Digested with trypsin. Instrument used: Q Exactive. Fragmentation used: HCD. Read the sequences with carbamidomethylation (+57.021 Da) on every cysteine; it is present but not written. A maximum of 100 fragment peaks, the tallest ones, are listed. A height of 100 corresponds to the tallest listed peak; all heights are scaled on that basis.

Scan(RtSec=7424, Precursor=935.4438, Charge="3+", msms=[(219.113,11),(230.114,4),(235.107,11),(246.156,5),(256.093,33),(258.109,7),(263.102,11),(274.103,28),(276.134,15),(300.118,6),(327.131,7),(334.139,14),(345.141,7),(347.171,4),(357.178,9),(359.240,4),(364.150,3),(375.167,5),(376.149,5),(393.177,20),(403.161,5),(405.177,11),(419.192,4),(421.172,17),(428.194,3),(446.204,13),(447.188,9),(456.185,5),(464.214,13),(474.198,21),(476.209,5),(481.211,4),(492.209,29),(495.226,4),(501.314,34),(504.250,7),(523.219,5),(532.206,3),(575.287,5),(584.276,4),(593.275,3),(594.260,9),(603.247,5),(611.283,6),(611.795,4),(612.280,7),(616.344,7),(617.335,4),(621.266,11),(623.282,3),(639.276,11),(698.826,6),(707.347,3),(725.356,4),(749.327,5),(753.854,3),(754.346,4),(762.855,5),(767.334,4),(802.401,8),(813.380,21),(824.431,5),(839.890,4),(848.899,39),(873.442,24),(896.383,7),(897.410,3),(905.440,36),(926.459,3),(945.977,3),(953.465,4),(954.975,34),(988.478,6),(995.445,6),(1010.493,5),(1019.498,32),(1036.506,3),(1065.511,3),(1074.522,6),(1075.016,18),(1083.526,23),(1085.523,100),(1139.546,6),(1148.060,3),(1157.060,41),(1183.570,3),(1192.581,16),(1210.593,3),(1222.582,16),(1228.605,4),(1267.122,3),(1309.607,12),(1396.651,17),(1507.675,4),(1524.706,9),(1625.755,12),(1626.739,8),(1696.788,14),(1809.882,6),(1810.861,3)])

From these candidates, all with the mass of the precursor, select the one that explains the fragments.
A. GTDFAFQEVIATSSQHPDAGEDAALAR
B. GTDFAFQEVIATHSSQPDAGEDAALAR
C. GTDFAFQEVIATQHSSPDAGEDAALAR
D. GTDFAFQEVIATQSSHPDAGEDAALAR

Result: D, GTDFAFQEVIATQSSHPDAGEDAALAR.

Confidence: secure
Peak annotations: y2 at 246.156; y3 at 359.240; y5 at 501.314; y6 at 616.344; y8 at 802.401; y9 at 873.442; y10 at 988.478; y11 at 1085.523; y12 at 1222.582; y12^2 at 611.795; y13 at 1309.607; y14 at 1396.651; y14^2 at 698.826; y15 at 1524.706; y15^2 at 762.855; y16 at 1625.755; y16^2 at 813.380; y17 at 1696.788; y17^2 at 848.899; y18 at 1809.882; y18^2 at 905.440; y19^2 at 954.975; y20^2 at 1019.498; y21^2 at 1083.526; y22^2 at 1157.060; y23^2 at 1192.581; b3 at 274.103; b4 at 421.172; b5 at 492.209; b6 at 639.276; b7 at 767.334; b8 at 896.383; b9 at 995.445; y15-17 at 1507.675; y15-18^2 at 753.854; y15-17^2 at 754.346; y17-18^2 at 839.890; y19-18^2 at 945.977; y20-18^2 at 1010.493; y21-18^2 at 1074.522; y21-17^2 at 1075.016; y22-18^2 at 1148.060; y23-18^2 at 1183.570; b3-18 at 256.093; b4-18 at 403.161; b5-18 at 474.198; b6-18 at 621.266; b7-18 at 749.327; a4 at 393.177; a5 at 464.214; a6 at 611.283; FA internal at 219.113; TQ internal at 230.114; DF-28 internal at 235.107; QE internal at 258.109; DF internal at 263.102; FQ internal at 276.134; DFA internal at 334.139; AFQ internal at 347.171; QEV internal at 357.178; TDF internal at 364.150; FQE internal at 405.177; DFAF internal at 481.211